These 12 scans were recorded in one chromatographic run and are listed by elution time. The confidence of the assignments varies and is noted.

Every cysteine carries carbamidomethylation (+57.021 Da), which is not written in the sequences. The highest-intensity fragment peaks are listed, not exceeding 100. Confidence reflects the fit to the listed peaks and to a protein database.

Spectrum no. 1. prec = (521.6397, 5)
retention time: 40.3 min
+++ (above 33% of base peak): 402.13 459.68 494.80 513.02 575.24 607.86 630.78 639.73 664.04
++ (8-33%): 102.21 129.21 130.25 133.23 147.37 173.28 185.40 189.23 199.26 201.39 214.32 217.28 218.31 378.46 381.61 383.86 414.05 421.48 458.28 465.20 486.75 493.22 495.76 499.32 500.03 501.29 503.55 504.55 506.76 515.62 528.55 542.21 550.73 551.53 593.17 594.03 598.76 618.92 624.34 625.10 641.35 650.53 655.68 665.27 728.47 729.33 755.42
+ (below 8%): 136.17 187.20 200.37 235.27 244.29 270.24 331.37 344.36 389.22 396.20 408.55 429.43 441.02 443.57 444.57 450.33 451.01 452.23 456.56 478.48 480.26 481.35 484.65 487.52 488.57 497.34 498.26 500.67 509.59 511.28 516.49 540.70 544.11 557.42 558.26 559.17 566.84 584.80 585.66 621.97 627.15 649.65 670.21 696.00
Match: VNKECCHGDLLECADDRAELAK isolated at M+1
Estimated confidence: likely, 70%
Other candidates: VN(deam)KECCHGDLLECADDRAELAK - unlikely, 5%; another sequence or form - unlikely, 25%
Deamidation and a 13C precursor both add about 1 Da.
Fragment annotation (top candidate): 214.32 = b2 | 218.31 = y2 | 331.37 = y3 | 493.22 = b8 2+ | 494.80 = y9 2+ | 550.73 = b9 2+ | 639.73 = y11 2+ or b16 3+ | 664.04 = b11 2+ | 696.00 = y12 2+ | 728.47 = b12 2+

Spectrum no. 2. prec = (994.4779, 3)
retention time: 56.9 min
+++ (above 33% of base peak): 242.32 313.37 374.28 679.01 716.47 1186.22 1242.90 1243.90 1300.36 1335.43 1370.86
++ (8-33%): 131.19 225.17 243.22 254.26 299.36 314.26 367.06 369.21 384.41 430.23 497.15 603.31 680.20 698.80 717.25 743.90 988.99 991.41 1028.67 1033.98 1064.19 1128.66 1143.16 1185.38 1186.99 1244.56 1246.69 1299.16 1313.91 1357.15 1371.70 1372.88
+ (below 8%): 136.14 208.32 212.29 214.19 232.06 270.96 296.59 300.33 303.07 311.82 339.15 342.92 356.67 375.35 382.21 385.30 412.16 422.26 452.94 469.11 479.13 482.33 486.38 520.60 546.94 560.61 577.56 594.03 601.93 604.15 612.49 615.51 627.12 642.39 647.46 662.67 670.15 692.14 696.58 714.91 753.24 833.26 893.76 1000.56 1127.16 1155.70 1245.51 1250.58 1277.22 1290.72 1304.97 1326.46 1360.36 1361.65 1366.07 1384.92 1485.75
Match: LQAALDNEAGGRPAMEPGN(deam)GSLDLGGDAAGR
Estimated confidence: probable, 90%
PTMs: deamidation on N19; Mass error: +5.8 ppm
Fragment annotation: 225.17 = b2-NH3 | 242.32 = b2 | 313.37 = b3 | 374.28 = y4 | 375.35 = y4 isotope | 384.41 = b4 | 385.30 = b4 isotope | 497.15 = b5 | 603.31 = y7 | 604.15 = y7 isotope | 612.49 = b6 | 647.46 = b13 2+ | 716.47 = y8 | 743.90 = y16 2+ | 893.76 = y19 2+ | 1028.67 = y22 2+ | 1064.19 = y23 2+ | 1128.66 = y24 2+ | 1185.38 = y25 2+ or y13-H2O | 1242.90 = y26 2+ | 1304.97 = b27 2+ | 1335.43 = y28 2+ | 1370.86 = y29 2+

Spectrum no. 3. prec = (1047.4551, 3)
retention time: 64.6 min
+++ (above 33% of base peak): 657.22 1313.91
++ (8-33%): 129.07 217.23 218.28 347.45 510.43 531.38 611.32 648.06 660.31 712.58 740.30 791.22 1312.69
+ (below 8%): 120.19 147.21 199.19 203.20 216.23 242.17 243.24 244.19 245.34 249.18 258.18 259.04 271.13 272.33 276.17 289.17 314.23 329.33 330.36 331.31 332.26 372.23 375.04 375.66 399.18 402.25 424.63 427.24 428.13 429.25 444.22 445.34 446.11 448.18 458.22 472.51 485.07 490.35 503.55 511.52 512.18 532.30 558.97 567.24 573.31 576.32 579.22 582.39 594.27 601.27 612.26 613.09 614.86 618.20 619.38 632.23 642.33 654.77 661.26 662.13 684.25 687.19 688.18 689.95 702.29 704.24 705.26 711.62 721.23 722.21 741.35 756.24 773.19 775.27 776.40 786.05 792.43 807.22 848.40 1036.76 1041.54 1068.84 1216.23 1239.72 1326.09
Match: CKLEEMGFQ(deam)DSDGDSQPFSLQETYEAK
Estimated confidence: possible, 40%
Other candidates: CKLEEMGFQDSDGDSQPFSLQETYEAK isolated at M+1 - unlikely, 35%; CKLEEMGFQDSDGDSQPFSLQ(deam)ETYEAK - unlikely, 10%; CKLEEMGFQDSDGDSQ(deam)PFSLQETYEAK - unlikely, 10%
Fragment annotation (top candidate): 120.19 = immonium F | 129.07 = y1-H2O | 147.21 = y1 | 218.28 = y2 | 289.17 = b2 | 347.45 = y3 | 402.25 = b3 | 510.43 = y4 | 511.52 = y4 isotope | 531.38 = b4 | 532.30 = b4 isotope | 611.32 = y5 | 612.26 = y5 isotope | 648.06 = y11-H2O 2+ | 657.22 = y11 2+ | 660.31 = b5 | 661.26 = b5 isotope | 740.30 = y6 | 741.35 = y6 isotope | 791.22 = b6 | 848.40 = b7 | 1312.69 = y11

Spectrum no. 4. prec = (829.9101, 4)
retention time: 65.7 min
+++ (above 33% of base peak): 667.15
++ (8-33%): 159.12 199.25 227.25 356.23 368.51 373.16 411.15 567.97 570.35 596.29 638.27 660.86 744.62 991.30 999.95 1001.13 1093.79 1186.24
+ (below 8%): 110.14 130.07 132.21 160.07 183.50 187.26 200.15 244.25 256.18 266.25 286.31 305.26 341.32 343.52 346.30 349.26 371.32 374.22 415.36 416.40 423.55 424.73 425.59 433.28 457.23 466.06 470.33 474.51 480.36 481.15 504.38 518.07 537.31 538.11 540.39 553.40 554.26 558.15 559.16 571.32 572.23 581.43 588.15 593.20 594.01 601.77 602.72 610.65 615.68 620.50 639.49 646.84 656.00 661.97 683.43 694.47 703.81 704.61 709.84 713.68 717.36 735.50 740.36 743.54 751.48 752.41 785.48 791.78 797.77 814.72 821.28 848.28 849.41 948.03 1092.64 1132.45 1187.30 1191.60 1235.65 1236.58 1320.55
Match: VDHQTGPIVWGEPGTN(deam)GQHAFYQLIHQGTK
Estimated confidence: possible, 40%
Other candidates: VDHQTGPIVWGEPGTNGQHAFYQ(deam)LIHQGTK - unlikely, 30%; VDHQTGPIVWGEPGTNGQ(deam)HAFYQLIHQGTK - unlikely, 5%; VDHQ(deam)TGPIVWGEPGTNGQHAFYQLIHQGTK - unlikely, 5%; another sequence or form - unlikely, 20%
Too few site-determining ions to place the modification firmly.
Fragment annotation (top candidate): 110.14 = immonium H | 159.12 = immonium W | 305.26 = y3 | 368.51 = b7 2+ | 433.28 = y4 | 480.36 = b4 | 570.35 = y5 | 571.32 = y5 isotope | 581.43 = b5 | 596.29 = b11 2+ | 638.27 = b6 | 667.15 = y18 3+ | 683.43 = y6 | 717.36 = b7-H2O | 735.50 = b7 | 999.95 = y18 2+ | 1092.64 = y20 2+

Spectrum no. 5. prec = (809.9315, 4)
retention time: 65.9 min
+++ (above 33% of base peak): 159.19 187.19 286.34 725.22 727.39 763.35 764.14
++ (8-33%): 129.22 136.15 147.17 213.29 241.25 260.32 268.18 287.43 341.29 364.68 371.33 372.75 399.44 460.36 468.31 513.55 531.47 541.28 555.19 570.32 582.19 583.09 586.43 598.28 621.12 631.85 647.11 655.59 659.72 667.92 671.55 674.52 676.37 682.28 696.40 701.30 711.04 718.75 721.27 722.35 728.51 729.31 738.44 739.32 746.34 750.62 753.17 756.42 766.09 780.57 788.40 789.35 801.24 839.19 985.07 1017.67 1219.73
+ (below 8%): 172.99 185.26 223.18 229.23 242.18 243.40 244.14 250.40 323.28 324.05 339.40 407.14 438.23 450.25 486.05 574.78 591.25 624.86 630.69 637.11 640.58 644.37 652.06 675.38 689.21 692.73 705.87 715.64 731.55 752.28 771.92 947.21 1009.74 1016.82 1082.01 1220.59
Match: SVVLMSHLGRPDGVPMPDKYSLEPVAAELK isolated at M+1
Estimated confidence: probable, 90%
PTMs: none
Fragment annotation: 129.22 = y1-H2O | 136.15 = immonium Y | 147.17 = y1 | 159.19 = a2 | 187.19 = b2 | 260.32 = y2 | 268.18 = b3-H2O | 286.34 = b3 | 371.33 = y3-H2O or a4 | 399.44 = b4 | 460.36 = y4 | 531.47 = y5 | 647.11 = b12 2+ | 674.52 = y12 2+ | 725.22 = b14 2+ | 727.39 = y7 | 728.51 = y7 isotope | 780.57 = y14 2+ | 839.19 = b16 2+ | 1219.73 = y11 | 1220.59 = y11 isotope

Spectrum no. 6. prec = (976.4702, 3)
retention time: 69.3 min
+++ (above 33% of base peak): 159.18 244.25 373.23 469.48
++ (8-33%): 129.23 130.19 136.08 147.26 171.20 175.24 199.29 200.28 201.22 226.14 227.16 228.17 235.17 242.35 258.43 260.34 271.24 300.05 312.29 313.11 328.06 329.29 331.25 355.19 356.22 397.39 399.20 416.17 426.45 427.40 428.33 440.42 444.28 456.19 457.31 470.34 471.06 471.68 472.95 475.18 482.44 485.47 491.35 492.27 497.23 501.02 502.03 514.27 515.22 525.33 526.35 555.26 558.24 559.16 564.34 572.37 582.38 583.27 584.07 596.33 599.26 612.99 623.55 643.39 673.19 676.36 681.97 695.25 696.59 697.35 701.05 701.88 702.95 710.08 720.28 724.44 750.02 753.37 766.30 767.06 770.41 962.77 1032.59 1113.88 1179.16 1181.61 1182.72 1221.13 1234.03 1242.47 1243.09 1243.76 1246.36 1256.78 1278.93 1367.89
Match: WGEAGAEYVVESTGVFTTM(ox)EK(carb)AGAHLK
Estimated confidence: likely, 75%
Other candidates: another sequence or form - unlikely, 25%
Fragment annotation: 136.08 = immonium Y | 147.26 = y1 | 159.18 = immonium W | 199.29 = y3 2+ | 226.14 = b2-H2O | 244.25 = b2 | 260.34 = y2 | 355.19 = b3-H2O | 373.23 = b3 | 397.39 = y3 | 444.28 = b4 | 525.33 = y5 | 526.35 = y5 isotope | 572.37 = b6 | 596.33 = y6 | 1032.59 = y19 2+

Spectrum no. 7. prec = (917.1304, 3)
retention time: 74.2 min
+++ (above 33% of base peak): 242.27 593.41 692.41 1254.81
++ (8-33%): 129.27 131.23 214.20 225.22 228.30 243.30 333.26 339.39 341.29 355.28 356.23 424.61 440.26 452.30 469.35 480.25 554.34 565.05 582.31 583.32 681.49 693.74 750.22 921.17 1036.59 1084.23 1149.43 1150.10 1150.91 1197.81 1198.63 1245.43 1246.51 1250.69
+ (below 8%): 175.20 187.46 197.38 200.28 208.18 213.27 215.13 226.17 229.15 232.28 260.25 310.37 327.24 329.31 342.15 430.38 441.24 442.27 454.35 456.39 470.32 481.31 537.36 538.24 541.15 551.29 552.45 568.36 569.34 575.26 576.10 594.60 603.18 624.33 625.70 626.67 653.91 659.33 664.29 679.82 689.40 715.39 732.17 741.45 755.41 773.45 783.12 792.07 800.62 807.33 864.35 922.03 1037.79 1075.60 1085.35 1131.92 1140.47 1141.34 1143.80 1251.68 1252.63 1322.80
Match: LQLNIVEMKDEN(deam)ATLDGGDVLFTGR
Estimated confidence: likely, 70%
Other candidates: LQLNIVEMKDENATLDGGDVLFTGR isolated at M+1 - unlikely, 10%; another sequence or form - unlikely, 20%
Fragment annotation (top candidate): 175.20 = y1 | 214.20 = a2 or y2-H2O | 225.22 = b2-NH3 | 232.28 = y2 | 242.27 = b2 | 327.24 = a3 | 333.26 = y3 | 341.29 = b6 2+ | 355.28 = b3 | 452.30 = b4-NH3 | 469.35 = b4 | 470.32 = b4 isotope | 480.25 = y4 | 481.31 = y4 isotope | 582.31 = b5 | 583.32 = b5 isotope | 593.41 = y5 | 594.60 = y5 isotope | 681.49 = b6 | 692.41 = y6 | 1036.59 = y10 | 1250.69 = y12 | 1251.68 = y12 isotope | 1254.81 = y23 2+

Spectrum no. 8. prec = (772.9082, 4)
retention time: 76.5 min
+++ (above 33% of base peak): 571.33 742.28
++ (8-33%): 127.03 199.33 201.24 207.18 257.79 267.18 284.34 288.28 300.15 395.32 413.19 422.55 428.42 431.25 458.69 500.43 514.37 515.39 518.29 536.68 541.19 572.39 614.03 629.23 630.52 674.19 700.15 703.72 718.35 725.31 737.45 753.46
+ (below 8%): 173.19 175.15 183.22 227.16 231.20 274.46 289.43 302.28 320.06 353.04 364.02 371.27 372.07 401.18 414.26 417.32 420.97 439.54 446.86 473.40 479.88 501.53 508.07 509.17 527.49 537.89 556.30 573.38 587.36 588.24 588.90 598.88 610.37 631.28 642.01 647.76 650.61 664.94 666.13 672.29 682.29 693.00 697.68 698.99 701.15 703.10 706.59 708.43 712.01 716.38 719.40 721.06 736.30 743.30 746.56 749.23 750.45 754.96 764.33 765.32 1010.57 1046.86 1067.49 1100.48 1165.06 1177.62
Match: EATESFASDPILYRPVAVALDTK(carb)GPEIR
Estimated confidence: probable, 90%
PTMs: carbamylation on K23; Mass error: +5.2 ppm
Fragment annotation: 173.19 = a2 | 175.15 = y1 | 201.24 = b2 | 257.79 = y4 2+ | 288.28 = y2 | 302.28 = b3 | 413.19 = b4-H2O | 417.32 = y3 | 422.55 = y7 2+ | 431.25 = b4 | 514.37 = y4 | 515.39 = y4 isotope | 518.29 = b5 | 571.33 = y5 | 572.39 = y5 isotope | 718.35 = b7-H2O | 719.40 = b7-H2O isotope | 736.30 = b7 | 742.28 = y6 | 743.30 = y6 isotope | 754.96 = y14 2+

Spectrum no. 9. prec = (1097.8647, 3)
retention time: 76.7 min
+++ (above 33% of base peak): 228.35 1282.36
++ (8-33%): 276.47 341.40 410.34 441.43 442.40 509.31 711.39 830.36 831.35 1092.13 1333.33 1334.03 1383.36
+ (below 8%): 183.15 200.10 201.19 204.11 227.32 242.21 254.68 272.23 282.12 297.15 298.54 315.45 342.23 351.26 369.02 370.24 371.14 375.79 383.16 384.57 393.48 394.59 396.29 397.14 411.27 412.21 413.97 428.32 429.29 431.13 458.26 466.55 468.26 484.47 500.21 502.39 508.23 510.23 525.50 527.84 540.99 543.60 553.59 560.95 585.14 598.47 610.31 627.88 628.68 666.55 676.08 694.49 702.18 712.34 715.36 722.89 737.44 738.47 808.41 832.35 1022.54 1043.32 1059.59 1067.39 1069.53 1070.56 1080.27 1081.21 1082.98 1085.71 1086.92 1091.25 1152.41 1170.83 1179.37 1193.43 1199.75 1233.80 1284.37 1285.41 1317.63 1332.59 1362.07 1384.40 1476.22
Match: LNLSVTTPYNADFDGDEMN(deam)LHLPQSLETR
Estimated confidence: likely, 65%
Other candidates: LNLSVTTPYN(deam)ADFDGDEMNLHLPQSLETR - unlikely, 10%; another sequence or form - unlikely, 25%
Too few site-determining ions to place the modification firmly.
Fragment annotation (top candidate): 228.35 = b2 | 276.47 = y2 | 341.40 = b3 | 410.34 = b4-H2O | 428.32 = b4 | 509.31 = b5-H2O | 711.39 = b7-H2O or y12-H2O 2+ | 830.36 = y7 | 1059.59 = y18 2+ | 1092.13 = parent-H2O 3+ | 1233.80 = y21 2+ | 1282.36 = y22 2+ | 1383.36 = y24 2+

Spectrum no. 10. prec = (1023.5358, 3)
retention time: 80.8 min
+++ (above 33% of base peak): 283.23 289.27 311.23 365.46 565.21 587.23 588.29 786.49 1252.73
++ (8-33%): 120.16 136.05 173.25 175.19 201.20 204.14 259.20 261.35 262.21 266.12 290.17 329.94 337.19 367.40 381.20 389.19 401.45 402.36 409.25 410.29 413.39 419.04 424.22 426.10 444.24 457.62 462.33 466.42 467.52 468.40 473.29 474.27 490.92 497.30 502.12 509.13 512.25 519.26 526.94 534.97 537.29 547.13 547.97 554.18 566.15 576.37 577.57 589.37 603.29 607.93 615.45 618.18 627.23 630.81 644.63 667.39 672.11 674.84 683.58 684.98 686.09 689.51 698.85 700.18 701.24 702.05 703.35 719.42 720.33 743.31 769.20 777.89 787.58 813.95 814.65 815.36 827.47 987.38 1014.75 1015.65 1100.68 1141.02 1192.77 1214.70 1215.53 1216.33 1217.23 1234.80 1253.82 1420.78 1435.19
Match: TVPPAVPGVTFLSGGQSEEEASLNLNAINR isolated at M+1
Estimated confidence: possible, 60%
Other candidates: TVPPAVPGVTFLSGGQSEEEASLN(deam)LNAINR - unlikely, 10%; TVPPAVPGVTFLSGGQ(deam)SEEEASLNLNAINR - unlikely, 10%; TVPPAVPGVTFLSGGQSEEEASLNLN(deam)AINR - unlikely, 5%; another sequence or form - unlikely, 15%
Fragment annotation (top candidate): 120.16 = immonium F | 173.25 = a2 | 175.19 = y1 | 201.20 = b2 | 283.23 = b6 2+ | 289.27 = y2 | 402.36 = y3 | 466.42 = b5 | 473.29 = y4 | 565.21 = b6 | 566.15 = b6 isotope | 587.23 = y5 | 719.42 = b8 | 814.65 = y7 | 1014.75 = y9 | 1015.65 = y9 isotope | 1214.70 = y11 | 1215.53 = y11 isotope

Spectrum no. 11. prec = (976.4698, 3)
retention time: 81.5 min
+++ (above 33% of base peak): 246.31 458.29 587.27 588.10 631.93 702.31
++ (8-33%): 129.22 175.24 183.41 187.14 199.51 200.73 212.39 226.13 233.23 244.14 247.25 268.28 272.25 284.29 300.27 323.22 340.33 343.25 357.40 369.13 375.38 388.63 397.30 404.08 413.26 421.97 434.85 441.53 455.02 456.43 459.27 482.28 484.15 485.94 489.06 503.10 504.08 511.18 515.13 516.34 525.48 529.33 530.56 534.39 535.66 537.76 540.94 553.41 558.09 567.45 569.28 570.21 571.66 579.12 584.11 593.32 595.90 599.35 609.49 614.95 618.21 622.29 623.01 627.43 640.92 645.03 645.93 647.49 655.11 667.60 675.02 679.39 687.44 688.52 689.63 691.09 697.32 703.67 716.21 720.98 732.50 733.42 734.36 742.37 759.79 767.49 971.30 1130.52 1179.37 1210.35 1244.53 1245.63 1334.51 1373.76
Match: YPNKYESIIATLCENLDSLDEPDAR isolated at M+1
Estimated confidence: probable, 90%
PTMs: only the fixed ones
Fragment annotation: 175.24 = y1 | 246.31 = y2 | 458.29 = y4 | 459.27 = y4 isotope | 569.28 = y5-H2O | 587.27 = y5 | 623.01 = y11 2+ | 631.93 = b11-H2O 2+ | 640.92 = b11 2+ | 687.44 = y12 2+ | 697.32 = b12 2+ | 702.31 = y6 | 767.49 = y13 2+ | 1130.52 = y10 | 1244.53 = y11 | 1245.63 = y11 isotope

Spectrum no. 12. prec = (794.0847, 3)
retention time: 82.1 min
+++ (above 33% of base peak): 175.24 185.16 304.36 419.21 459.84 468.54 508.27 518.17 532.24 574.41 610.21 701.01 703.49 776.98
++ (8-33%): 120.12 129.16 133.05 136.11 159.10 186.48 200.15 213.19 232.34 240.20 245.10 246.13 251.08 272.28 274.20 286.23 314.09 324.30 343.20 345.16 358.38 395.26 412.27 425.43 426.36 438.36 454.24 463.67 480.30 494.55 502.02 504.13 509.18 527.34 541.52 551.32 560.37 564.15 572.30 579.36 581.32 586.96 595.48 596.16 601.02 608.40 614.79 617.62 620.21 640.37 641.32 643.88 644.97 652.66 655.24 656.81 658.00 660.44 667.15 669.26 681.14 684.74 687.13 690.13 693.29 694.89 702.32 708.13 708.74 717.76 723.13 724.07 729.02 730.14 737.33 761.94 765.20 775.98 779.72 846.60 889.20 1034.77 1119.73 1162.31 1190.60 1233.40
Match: VSHALAEGLGVIACIGEK(carb)LDER
Estimated confidence: probable, 90%
PTMs: carbamylation on K18; Mass error: +4.5 ppm
Fragment annotation: 159.10 = a2 | 175.24 = y1 | 286.23 = y2-H2O | 304.36 = y2 | 324.30 = b3 | 395.26 = b4 | 419.21 = y3 | 468.54 = b10 2+ | 502.02 = y8 2+ or y13 3+ | 508.27 = b5 | 518.17 = b11 2+ | 532.24 = y4 | 574.41 = b12 2+ | 579.36 = b6 | 610.21 = b13 2+ | 690.13 = b14 2+ | 703.49 = y5

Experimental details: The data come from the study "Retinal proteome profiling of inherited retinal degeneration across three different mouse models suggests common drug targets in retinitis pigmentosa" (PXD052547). Organism(s): Mus musculus. Sample details: material: retina; genotype: RhoP23H/WT heterozygous; health: retinitis pigmentosa model (autosomal dominant). Digestion of the proteins employed trypsin. Instrument = Orbitrap Fusion Lumos; fragmentation = HCD. Fragment tolerance: 0.5 m/z.